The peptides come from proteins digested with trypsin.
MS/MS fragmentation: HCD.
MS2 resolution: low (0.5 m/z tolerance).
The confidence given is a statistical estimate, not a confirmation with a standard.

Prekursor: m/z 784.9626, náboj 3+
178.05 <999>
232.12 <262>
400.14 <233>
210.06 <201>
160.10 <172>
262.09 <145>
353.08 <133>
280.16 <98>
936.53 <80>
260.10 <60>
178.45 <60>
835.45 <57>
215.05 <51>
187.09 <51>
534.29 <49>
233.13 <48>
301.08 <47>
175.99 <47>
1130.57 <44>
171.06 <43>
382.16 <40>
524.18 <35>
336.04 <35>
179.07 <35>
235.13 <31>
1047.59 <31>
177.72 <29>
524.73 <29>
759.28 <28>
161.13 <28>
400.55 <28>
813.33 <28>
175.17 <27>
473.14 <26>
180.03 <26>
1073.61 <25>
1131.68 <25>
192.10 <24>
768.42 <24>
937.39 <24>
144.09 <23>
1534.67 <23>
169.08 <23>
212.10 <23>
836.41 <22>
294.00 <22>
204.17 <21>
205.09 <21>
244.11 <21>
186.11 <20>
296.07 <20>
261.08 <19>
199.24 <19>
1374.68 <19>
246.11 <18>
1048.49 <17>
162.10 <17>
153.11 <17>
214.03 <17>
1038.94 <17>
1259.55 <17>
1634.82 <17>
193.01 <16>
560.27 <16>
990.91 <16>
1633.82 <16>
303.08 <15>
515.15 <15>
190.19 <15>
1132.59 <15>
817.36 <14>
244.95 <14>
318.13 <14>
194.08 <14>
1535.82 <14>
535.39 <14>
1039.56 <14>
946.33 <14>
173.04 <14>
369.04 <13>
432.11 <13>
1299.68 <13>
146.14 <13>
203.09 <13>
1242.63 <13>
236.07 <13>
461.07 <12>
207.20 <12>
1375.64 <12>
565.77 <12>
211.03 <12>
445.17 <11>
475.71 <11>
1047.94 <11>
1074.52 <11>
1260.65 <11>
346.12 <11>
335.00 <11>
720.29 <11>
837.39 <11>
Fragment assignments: 175.17 is y1 | 232.12 is a2 | 260.10 is b2 | 534.29 is y4 | 535.39 is y4 isotope | 835.45 is y7 | 836.41 is y7 isotope | 936.53 is y8 | 937.39 is y8 isotope | 1047.59 is y18++ | 1073.61 is y9 | 1074.52 is y9 isotope | 1130.57 is y10 | 1131.68 is y10 isotope | 1259.55 is y11 | 1260.65 is y11 isotope | 1534.67 is y13 | 1535.82 is y13 isotope
Top hit: C[Carbamidomethyl]VN[Deamidated]GQC[Carbamidomethyl]VC[Carbamidomethyl]DEGHTGEDC[Carbamidomethyl]AQR (probable, 95%)
Mods: carbamidomethylation on C1, deamidation on N3, carbamidomethylation on C6, carbamidomethylation on C8 and carbamidomethylation on C17; Molecular formula: C87H137N31O38S4; Calculated mass: 2351.8624 Da; Mass error: +1.5 ppm; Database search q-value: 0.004